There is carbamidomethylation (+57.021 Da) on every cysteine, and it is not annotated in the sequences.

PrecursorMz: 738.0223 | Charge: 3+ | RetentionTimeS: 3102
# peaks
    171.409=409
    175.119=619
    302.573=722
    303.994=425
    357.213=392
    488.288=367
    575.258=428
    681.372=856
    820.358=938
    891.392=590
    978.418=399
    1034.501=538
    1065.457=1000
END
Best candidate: KANISNVCFLSSAGCDLAER
Match confidence: 0.90
Formula: C91H150N28O32S2 | Precursor mass error: +1.7 ppm | Explained intensity: 53% | Backbone bonds with an ion: 6 of 19 | From protein: NmrA-like domain-containing protein (ASPBRDRAFT_208055, A0A1L9UF33) | Location: 103-122 | Protein's organism: Aspergillus brasiliensis | Measured neutral mass: 2211.045 Da | Residues the ladder does not order: K1-F9, G14-E19
Fragment annotation: 175.12 is y1, 820.36 is y7, 891.39 is y8, 978.42 is y9, 1034.50 is b9, 1065.46 is y10

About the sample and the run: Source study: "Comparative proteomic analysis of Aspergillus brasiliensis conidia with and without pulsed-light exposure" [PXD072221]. Source organism: Aspergillus brasiliensis CBS 101740. Proteins briefly migrated in SDS-PAGE, excised as a single band, cysteines alkylated, trypsin digested; label-free LC-MS/MS on a Q Exactive HF. Proteolysis was carried out with trypsin. Data were collected on Q Exactive HF.